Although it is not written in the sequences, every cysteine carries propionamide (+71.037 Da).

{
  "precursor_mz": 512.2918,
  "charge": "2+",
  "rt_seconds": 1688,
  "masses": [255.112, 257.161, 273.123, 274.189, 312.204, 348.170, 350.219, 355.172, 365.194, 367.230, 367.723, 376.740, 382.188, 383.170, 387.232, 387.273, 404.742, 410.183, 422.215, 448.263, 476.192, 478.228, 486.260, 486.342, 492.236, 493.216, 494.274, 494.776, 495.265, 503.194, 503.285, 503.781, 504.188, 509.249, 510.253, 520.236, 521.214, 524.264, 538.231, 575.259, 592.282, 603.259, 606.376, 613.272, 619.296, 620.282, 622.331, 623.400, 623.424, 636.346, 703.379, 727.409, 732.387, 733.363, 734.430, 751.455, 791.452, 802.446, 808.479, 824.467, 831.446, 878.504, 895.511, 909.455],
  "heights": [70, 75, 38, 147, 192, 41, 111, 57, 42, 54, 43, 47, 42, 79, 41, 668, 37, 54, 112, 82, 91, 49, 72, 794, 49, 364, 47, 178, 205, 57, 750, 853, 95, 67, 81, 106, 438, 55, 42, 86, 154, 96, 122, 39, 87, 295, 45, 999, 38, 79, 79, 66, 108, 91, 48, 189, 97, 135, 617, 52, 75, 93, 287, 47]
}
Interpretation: QSGQHVIVR - very high, 99%
Modifications: none | Elemental formula: C43H74N16O13 | Calculated mass: 1022.5621 Da | Precursor mass error: +6.8 ppm | Intensity explained: 74% | Bonds covered: 7 of 8 | Taxon: Homo sapiens | Precursor neutral mass: 1022.569 Da | Peptide ends: one end was not made by the enzyme
Fragment annotation:
  274.189 y2
  387.273 y3
  486.342 y4
  623.400 y5
  312.204 y5++
  751.455 y6
  808.479 y7
  404.742 y7++
  895.511 y8
  448.263 y8++
  273.123 b3
  538.231 b5
  257.161 y2-NH3
  606.376 y5-NH3
  734.430 y6-NH3
  367.723 y6-NH3++
  791.452 y7-NH3
  255.112 b3-H2O
  383.170 b4-H2O
  520.236 b5-H2O
  521.214 b5-NH3
  619.296 b6-H2O
  620.282 b6-NH3
  732.387 b7-H2O
  733.363 b7-NH3
  831.446 b8-H2O
  503.285 p-H2O++
  503.781 p-NH3++
  350.219 internal-HVI
  365.194 internal-QHV
  422.215 internal-GQHV

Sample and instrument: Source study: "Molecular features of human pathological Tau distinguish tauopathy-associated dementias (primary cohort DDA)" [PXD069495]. Sample organism: Homo sapiens. enzyme=trypsin. Instrument of acquisition: timsTOF Pro.